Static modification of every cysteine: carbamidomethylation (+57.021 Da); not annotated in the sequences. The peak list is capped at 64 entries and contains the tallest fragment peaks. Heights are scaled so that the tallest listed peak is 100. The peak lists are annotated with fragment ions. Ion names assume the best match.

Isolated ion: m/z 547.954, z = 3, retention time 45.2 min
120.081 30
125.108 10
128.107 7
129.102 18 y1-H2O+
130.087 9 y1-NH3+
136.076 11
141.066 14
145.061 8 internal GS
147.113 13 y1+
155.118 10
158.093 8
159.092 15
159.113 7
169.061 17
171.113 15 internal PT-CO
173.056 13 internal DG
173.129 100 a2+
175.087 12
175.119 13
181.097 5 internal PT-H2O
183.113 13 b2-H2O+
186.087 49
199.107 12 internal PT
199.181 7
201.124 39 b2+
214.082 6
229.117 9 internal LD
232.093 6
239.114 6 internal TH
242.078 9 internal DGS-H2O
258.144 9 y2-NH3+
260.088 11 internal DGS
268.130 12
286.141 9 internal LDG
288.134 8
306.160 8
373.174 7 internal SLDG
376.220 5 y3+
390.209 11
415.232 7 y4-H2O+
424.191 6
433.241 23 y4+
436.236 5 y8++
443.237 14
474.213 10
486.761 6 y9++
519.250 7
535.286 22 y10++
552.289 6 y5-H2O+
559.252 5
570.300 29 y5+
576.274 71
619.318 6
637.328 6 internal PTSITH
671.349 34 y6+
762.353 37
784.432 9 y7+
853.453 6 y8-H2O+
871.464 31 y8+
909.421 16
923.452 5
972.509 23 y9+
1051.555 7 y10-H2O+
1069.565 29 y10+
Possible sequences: {"LSLDGSPTSITHGTQK": "firm, 99%"}
Monoisotopic mass: 1640.8370 Da
Intensity explained: 56%
Bond coverage: 10 of 15
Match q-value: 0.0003
Residues the ladder does not order: L1-S2, L3-S6, T14-Q15

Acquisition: The digest was prepared with trypsin. Fragmentation: HCD; instrument: Q Exactive.